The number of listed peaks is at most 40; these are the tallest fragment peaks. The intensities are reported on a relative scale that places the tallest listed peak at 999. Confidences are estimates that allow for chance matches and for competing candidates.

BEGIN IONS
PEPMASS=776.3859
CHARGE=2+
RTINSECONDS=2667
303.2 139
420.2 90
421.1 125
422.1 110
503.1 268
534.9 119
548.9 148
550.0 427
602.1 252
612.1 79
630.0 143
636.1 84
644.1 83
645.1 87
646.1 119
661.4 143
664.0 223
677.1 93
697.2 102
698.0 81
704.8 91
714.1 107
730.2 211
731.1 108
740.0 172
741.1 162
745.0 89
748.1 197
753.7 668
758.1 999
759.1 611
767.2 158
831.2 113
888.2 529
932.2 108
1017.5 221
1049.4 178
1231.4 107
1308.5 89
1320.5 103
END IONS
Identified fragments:
mz,ion
303.2,y3
503.1,y5
534.9,b4
602.1,y6
630.0,y12^2
636.1,a5
646.1,b5-18
664.0,b5
730.2,y7
731.1,y7 M+1
767.2,precursor-18^2
831.2,y8
888.2,y9
932.2,b8-18
1017.5,y10
1049.4,b9
1231.4,b11-18
1320.5,b12
Peptide call: YEELEGTQVSIAGR
Assignment confidence: 99%
Chemical formula: C66H106N18O25
Theoretical neutral mass: 1550.7577 Da
Backbone bonds with an ion: 9 of 13
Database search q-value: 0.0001

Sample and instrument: Proteolytic enzyme: trypsin. Acquisition: CID on Orbitrap Fusion Lumos. MS2 resolution: low (0.5 m/z tolerance).